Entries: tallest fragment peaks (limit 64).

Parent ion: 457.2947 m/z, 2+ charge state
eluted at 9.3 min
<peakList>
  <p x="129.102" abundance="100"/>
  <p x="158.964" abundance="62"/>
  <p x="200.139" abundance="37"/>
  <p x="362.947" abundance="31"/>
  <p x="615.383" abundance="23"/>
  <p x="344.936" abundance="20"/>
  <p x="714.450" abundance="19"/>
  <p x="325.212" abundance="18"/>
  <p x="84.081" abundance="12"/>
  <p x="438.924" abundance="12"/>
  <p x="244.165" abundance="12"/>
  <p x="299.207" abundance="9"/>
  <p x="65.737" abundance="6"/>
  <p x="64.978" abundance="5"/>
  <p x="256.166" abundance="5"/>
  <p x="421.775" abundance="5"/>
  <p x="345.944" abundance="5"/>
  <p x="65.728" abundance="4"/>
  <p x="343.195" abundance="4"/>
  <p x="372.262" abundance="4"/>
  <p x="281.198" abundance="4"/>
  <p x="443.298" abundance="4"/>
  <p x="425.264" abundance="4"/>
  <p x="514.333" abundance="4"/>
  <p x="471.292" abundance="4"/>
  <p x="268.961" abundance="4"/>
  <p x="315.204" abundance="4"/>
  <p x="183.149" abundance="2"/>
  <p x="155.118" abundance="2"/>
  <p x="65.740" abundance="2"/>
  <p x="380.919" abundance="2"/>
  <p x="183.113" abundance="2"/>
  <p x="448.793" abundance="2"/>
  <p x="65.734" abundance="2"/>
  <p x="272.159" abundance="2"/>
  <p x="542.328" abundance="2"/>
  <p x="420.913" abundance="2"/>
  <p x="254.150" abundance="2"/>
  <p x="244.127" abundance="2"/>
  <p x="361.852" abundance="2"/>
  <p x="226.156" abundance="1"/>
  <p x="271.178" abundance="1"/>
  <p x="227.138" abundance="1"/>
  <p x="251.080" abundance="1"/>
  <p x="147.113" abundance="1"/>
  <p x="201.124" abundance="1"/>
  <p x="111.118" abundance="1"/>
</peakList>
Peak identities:
| m/z | ion |
|---|---|
| 147.113 | y1+ |
| 244.165 | y2+ |
| 372.262 | y3+ |
| 443.298 | y4+ |
| 514.333 | y5+ |
| 615.383 | y6+ |
| 714.450 | y7+ |
| 421.775 | y8++ |
| 200.139 | b2+ |
| 299.207 | b3+ |
| 471.292 | b5+ |
| 542.328 | b6+ |
| 129.102 | y1-H2O+ |
| 226.156 | y2-H2O+ |
| 227.138 | y2-NH3+ |
| 183.113 | b2-NH3+ |
| 281.198 | b3-H2O+ |
| 244.127 | internal-TAA |
| 254.150 | internal-VTA-H2O |
| 271.178 | internal-AAK |
| 272.159 | internal-VTA |
| 343.195 | internal-VTAA |
| 84.081 | immonium K-NH3 |
Candidate: AKVTAAKPK, 99%
Modified residues: none | Theoretical neutral mass: 912.5757 Da | Precursor mass error: -0.9 ppm | Explained intensity: 56% | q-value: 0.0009 | Neutral mass: 912.575 Da | Residues whose order the peaks leave open: none

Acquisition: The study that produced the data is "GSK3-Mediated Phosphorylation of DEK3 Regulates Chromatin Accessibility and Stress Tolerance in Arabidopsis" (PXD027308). The origin of the sample is Arabidopsis thaliana. Recorded for this sample: material: seedling nuclei; time: 10 days old; genotype: DEK3 T313D-GFP (phospho-mimic); treatment: GFP immunoprecipitation; extract: anti-GFP pull-down of cross-linked nuclear extract. Digestion of the proteins employed trypsin. Note that the data were acquired on Q Exactive with HCD fragmentation.